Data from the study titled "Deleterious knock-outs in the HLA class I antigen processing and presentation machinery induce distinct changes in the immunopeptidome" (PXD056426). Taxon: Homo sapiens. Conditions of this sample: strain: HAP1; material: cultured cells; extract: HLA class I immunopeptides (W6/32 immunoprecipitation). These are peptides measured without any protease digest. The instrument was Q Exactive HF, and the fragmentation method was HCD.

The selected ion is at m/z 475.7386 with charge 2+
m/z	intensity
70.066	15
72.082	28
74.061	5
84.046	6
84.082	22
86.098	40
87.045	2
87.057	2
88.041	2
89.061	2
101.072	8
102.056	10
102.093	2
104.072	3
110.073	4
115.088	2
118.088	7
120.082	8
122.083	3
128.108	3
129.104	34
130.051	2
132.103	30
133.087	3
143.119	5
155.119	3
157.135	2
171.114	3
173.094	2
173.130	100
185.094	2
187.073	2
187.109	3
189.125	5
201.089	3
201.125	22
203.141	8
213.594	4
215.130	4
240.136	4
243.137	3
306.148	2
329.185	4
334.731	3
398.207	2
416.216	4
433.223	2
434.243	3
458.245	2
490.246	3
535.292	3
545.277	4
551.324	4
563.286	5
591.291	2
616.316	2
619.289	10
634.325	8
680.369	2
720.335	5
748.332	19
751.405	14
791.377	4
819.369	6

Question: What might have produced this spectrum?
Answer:
  REFGEEAL: very high

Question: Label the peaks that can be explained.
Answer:
- immonium E-H2O, 84.05
- immonium L/I, 86.10
- immonium E, 102.06
- immonium F, 120.08
- y(1)+, 132.10
- y(2)+, 203.14
- b(3)+, 433.22
- b(4)+, 490.25
- a(5)+, 591.29
- b(5)+, 619.29
- a(6)+, 720.34
- b(6)+, 748.33
- a(7)+, 791.38
- b(7)+, 819.37

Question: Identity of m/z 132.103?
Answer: The ion at m/z 132.103 is y(1)+, corresponding to the last residue (L), charge 1+.